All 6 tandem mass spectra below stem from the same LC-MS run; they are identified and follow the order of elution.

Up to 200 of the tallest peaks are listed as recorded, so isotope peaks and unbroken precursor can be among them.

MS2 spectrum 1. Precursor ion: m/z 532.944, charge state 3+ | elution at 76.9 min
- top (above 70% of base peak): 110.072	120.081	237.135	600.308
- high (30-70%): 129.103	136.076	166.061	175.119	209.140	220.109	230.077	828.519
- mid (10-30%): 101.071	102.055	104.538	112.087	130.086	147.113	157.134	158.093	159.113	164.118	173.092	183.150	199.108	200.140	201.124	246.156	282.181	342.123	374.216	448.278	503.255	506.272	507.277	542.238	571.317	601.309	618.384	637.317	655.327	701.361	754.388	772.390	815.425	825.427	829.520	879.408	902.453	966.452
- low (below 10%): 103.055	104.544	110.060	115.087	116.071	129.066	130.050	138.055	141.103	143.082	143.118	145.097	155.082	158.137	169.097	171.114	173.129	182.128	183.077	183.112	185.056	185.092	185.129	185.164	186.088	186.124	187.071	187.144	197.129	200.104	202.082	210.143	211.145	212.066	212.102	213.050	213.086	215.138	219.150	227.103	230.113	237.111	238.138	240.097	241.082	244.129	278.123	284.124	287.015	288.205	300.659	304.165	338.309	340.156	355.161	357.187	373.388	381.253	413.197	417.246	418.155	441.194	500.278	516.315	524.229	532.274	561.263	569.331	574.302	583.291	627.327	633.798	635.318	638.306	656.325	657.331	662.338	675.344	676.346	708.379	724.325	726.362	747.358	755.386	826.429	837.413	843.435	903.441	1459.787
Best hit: M[Oxidation]GHVTIVAATPEQAR - very strong
Molecular formula: C67H113N21O22S
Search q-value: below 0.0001
Order taken from the database: M1-H3
Ion assignments: 175.119 y1; 246.156 y2; 374.216 y3; 503.255 y4; 600.308 y5; 300.659 y5²⁺; 701.361 y6; 772.390 y7; 843.435 y8; 342.123 b3; 441.194 b4; 542.238 b5; 655.327 b6; 754.388 b7; 825.427 b8; 158.093 y1-NH3; 357.187 y3-NH3; 583.291 y5-NH3; 278.123 b3-CH4SO; 524.229 b5-H2O; 637.317 b6-H2O; 413.197 a4; 627.327 a6; 244.129 internal-AAT; 355.161 internal-PEQ; 101.071 Q immonium; 102.055 E immonium; 110.072 H immonium; 112.087 R-NH3 immonium; 601.309 y5 iso1; 656.325 b6 iso1; 657.331 b6 iso2; 755.386 b7 iso1; 826.429 b8 iso1

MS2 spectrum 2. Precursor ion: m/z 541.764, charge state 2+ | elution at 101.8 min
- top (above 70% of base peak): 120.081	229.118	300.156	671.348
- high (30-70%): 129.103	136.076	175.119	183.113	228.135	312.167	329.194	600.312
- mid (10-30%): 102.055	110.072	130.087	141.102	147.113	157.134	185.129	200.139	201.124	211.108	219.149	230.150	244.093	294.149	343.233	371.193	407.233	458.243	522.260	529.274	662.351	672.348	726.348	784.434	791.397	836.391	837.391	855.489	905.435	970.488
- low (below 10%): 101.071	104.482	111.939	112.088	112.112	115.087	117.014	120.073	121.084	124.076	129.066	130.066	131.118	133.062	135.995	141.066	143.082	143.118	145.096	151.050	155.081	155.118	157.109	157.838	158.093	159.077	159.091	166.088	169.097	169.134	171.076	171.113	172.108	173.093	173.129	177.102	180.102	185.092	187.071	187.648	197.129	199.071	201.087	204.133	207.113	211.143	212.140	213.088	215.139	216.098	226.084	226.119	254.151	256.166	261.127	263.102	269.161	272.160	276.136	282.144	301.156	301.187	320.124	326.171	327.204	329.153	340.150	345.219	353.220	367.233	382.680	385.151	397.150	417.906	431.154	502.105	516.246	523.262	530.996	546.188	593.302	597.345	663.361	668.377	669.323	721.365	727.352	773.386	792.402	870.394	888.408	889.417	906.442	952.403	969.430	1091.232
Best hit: INEGFDLM[Oxidation]K - very strong
Molecular formula: C47H75N11O16S
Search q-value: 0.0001
Order taken from the database: none
Ion assignments: 147.113 y1; 294.149 y2; 407.233 y3; 522.260 y4; 669.323 y5; 726.348 y6; 969.430 y8; 228.135 b2; 129.103 y1-H2O; 130.087 y1-NH3; 230.150 y2-CH4SO; 276.136 y2-H2O; 343.233 y3-CH4SO; 662.351 y6-CH4SO; 791.397 y7-CH4SO; 905.435 y8-CH4SO; 952.403 y8-NH3; 211.108 b2-NH3; 340.150 b3-NH3; 200.139 a2; 102.055 E immonium; 120.081 F immonium; 121.084 F immonium iso1; 523.262 y4 iso1; 727.352 y6 iso1; 792.402 y7-CH4SO iso1; 906.442 y8-CH4SO iso1
Further peaks fit a co-eluting peptide: IDALAAAEPGR (2+), giving 175.119 y1; 229.118 b2; 300.156 b3; 329.194 y3; 529.274 y5; 600.312 y6; 671.348 y7; 784.434 y8

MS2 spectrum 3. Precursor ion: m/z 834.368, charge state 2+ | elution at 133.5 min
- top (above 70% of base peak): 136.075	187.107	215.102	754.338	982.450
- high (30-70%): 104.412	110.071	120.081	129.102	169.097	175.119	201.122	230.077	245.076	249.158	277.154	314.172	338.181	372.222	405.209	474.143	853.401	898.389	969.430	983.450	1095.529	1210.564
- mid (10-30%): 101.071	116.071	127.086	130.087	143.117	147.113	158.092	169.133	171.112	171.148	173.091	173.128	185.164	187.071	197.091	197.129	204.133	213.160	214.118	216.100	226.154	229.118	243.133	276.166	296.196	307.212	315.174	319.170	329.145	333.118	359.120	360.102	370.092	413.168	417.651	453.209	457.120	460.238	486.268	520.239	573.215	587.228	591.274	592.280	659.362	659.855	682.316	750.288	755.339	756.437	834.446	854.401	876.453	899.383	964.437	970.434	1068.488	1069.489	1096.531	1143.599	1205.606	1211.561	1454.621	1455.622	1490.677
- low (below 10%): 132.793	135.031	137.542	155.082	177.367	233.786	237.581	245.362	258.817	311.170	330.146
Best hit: VNDEDIEVYADETR - strong
Molecular formula: C69H106N18O30
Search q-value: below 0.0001
Order taken from the database: V1-N2
Ion assignments: 175.119 y1; 276.166 y2; 405.209 y3; 520.239 y4; 591.274 y5; 754.338 y6; 853.401 y7; 982.450 y8; 1095.529 y9; 1210.564 y10; 1454.621 y12; 214.118 b2; 329.145 b3; 573.215 b5; 158.092 y1-NH3; 964.437 y8-H2O; 197.091 b2-NH3; 359.120 internal-NDE; 360.102 internal-DED; 474.143 internal-NDED; 136.075 Y immonium; 592.280 y5 iso1; 755.339 y6 iso1; 854.401 y7 iso1; 983.450 y8 iso1; 1096.531 y9 iso1; 1211.561 y10 iso1; 1455.622 y12 iso1

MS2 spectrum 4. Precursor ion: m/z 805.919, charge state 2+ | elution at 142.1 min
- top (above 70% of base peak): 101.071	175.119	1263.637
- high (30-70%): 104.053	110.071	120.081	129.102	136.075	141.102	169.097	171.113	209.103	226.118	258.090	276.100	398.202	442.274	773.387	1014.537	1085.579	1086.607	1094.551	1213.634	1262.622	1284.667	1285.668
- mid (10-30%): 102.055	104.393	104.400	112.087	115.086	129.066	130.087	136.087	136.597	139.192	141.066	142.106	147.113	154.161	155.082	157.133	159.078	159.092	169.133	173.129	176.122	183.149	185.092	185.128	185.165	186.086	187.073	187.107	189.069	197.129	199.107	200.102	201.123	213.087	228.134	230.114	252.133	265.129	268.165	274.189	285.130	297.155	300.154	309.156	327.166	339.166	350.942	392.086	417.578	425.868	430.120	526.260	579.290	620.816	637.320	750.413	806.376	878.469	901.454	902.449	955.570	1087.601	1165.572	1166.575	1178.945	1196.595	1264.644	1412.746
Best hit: TPQAQALQAMEPAVR - very strong
Molecular formula: C68H115N21O22S
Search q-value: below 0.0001
Order taken from the database: T1-P2, A9-E11, P12-A13
Ion assignments: 175.119 y1; 274.189 y2; 442.274 y4; 773.387 y7; 901.454 y8; 1014.537 y9; 1085.579 y10; 1213.634 y11; 1284.667 y12; 199.107 b2; 327.166 b3; 398.202 b4; 526.260 b5; 1196.595 y11-NH3; 309.156 b3-H2O; 579.290 b6-H2O; 171.113 a2; 268.165 internal-PAV; 297.155 internal-PQA; 101.071 Q immonium; 102.055 E immonium; 104.053 M immonium; 112.087 R-NH3 immonium; 176.122 y1 iso1; 1285.668 y12 iso1
Further peaks fit a co-eluting peptide: MGSAPATDQLYEAVR (2+), giving 189.069 b2; 276.100 b3; 750.413 y6; 878.469 y7; 1094.551 y9

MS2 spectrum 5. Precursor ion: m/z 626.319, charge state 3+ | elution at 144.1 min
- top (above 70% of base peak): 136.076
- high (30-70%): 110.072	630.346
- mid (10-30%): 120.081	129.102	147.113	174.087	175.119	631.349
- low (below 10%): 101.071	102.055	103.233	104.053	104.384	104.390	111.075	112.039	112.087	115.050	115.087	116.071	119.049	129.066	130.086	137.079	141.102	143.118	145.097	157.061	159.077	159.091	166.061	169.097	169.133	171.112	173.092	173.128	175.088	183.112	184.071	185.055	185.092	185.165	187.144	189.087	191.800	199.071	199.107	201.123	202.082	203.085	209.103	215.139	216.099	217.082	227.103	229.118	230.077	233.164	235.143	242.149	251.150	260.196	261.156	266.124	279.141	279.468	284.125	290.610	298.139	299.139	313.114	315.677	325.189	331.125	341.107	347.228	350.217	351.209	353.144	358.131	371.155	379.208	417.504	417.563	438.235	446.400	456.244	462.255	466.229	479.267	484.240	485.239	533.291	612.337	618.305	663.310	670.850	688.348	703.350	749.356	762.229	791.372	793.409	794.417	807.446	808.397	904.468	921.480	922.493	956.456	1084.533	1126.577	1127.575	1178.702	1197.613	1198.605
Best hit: NSEVIHAGIYYPADSLK - very strong
Molecular formula: C85H129N21O27
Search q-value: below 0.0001
Order taken from the database: N1-S2, V4-H6
Ion assignments: 147.113 y1; 260.196 y2; 347.228 y3; 462.255 y4; 533.291 y5; 630.346 y6; 315.677 y6²⁺; 793.409 y7; 1126.577 y10; 1197.613 y11; 202.082 b2; 331.125 b3; 808.397 b8; 921.480 b9; 1084.533 b10; 129.102 y1-H2O; 130.086 y1-NH3; 612.337 y6-H2O; 184.071 b2-H2O; 185.055 b2-NH3; 313.114 b3-H2O; 663.310 b6-NH3; 791.372 b8-NH3; 174.087 a2; 101.071 internal-AG-CO; 129.066 internal-AG; 141.102 internal-PA-CO; 143.118 internal-GI-CO; 169.097 internal-PA; 171.112 internal-GI; 173.128 internal-SL-CO; 183.112 internal-SL-H2O; 189.087 internal-SE-CO; 199.071 internal-SE-H2O; 201.123 internal-SL; 209.103 internal-HA; 217.082 internal-SE; 229.118 internal-EV; 242.149 internal-AGI; 251.150 internal-IH; 266.124 internal-HAG; 284.125 internal-PAD; 350.217 internal-VIH; 371.155 internal-PADS; 379.208 internal-IHAG; 484.240 internal-PADSL; 102.055 E immonium; 110.072 H immonium; 136.076 Y immonium; 111.075 H immonium iso1; 137.079 Y immonium iso1; 203.085 b2 iso1; 485.239 internal-PADSL iso1; 631.349 y6 iso1; 794.417 y7 iso1; 1127.575 y10 iso1

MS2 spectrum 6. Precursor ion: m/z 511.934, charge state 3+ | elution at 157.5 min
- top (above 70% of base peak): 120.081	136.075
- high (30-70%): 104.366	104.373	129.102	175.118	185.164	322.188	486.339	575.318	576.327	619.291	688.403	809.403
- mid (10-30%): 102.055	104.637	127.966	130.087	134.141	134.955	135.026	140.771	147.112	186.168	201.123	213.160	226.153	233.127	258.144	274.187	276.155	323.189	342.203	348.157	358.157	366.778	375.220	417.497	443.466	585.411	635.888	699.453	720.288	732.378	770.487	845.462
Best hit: ESAESPYANVLVVR - strong
Molecular formula: C67H108N18O23
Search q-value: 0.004
Order taken from the database: E1-Y7, L11-V12
Ion assignments: 175.118 y1; 274.187 y2; 486.339 y4; 585.411 y5; 699.453 y6; 770.487 y7; 102.055 a1; 348.157 internal-SPY; 136.075 Y immonium
Further peaks fit a co-eluting peptide: KPYSVILLDEVEK (3+), giving 147.112 y1; 226.153 b2; 276.155 y2; 375.220 y3; 575.318 b5; 619.291 y5; 688.403 b6; 732.378 y6; 845.462 y7

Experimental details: Source organism: Bordetella bronchiseptica. The sample: material: cells; medium: Stainer-Scholte medium. Protease used: trypsin. Instrument | Q Exactive.